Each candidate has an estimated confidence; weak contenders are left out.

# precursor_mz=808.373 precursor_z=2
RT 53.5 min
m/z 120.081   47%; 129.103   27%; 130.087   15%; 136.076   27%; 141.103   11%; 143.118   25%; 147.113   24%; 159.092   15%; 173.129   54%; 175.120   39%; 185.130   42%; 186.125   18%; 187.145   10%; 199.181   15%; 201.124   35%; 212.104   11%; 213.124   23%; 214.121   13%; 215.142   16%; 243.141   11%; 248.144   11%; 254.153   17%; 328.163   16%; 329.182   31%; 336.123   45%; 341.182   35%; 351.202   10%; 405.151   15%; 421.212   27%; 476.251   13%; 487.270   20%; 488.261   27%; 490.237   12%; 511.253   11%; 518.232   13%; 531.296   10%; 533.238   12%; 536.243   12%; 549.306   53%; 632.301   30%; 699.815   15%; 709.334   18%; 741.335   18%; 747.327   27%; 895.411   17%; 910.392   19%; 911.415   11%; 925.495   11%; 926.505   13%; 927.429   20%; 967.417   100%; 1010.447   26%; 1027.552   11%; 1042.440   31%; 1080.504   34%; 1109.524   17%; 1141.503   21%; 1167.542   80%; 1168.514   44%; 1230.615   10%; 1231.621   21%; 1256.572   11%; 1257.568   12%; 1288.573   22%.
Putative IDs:
1. AC[Trioxidation]LISLGYDVENDR: strong
Calculated mass: 1614.7196 Da
Backbone bonds with an ion: 9 of 13
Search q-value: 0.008
Organism: Homo sapiens
Identified fragments: 967.42 -> y8 | 1167.54 -> y10 | 336.12 -> b3 | 175.12 -> y1 | 1080.50 -> y9 | 632.30 -> y5 | 421.21 -> int SLGY | 747.33 -> y6 | 136.08 -> immonium Y | 910.39 -> y7 | 518.23 -> b5-H2O | 533.24 -> y4 | 536.24 -> b5

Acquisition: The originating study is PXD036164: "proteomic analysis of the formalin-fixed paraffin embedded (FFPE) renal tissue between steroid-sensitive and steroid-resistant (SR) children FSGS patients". The sample derives from Homo sapiens. Experimental condition: material: kidney biopsy, formalin-fixed paraffin-embedded; clinical group: focal segmental glomerulosclerosis (children). Digest: trypsin. Instrument: Q Exactive HF, HCD.